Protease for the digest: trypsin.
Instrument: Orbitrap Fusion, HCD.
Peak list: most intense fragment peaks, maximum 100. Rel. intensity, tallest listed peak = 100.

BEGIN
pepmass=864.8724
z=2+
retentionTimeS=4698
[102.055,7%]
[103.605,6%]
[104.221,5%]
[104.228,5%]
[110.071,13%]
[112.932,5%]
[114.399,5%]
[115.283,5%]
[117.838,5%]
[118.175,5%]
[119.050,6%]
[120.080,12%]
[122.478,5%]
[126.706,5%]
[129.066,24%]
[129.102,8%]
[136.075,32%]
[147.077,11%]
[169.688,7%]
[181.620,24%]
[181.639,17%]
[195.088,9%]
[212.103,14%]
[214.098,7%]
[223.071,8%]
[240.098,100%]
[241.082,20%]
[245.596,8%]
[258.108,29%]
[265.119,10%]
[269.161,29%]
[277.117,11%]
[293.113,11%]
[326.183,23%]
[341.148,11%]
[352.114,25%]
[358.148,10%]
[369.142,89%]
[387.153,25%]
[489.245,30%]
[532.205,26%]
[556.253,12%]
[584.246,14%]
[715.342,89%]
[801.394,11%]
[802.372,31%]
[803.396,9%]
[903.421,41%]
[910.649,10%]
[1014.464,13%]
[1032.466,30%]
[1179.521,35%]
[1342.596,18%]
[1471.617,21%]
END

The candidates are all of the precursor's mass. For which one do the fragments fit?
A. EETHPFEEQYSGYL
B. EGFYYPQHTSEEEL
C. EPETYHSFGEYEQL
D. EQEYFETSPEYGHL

Option D. Per candidate, the matched b and y ions number 0 for A, 0 for B, 0 for C and 11 for D.

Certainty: high
Labelled peaks:
- b2-H2O, 240.098
- b3-H2O, 369.142
- y6, 715.342
- y8, 903.421
- y10, 1179.521
- imm. Y, 136.075
- y7, 802.372
- y9, 1032.466
- y4, 489.245
- y2, 269.161
- b2, 258.108
- b4-H2O, 532.205
- b3, 387.153
- y3, 326.183
- b2-NH3, 241.082
- y11, 1342.596
- PEYGH internal, 584.246
- imm. H, 110.071
- imm. F, 120.080
- EY internal, 293.113
- FE internal, 277.117
- EY-CO internal, 265.119
- GH internal, 195.088
- a1, 102.055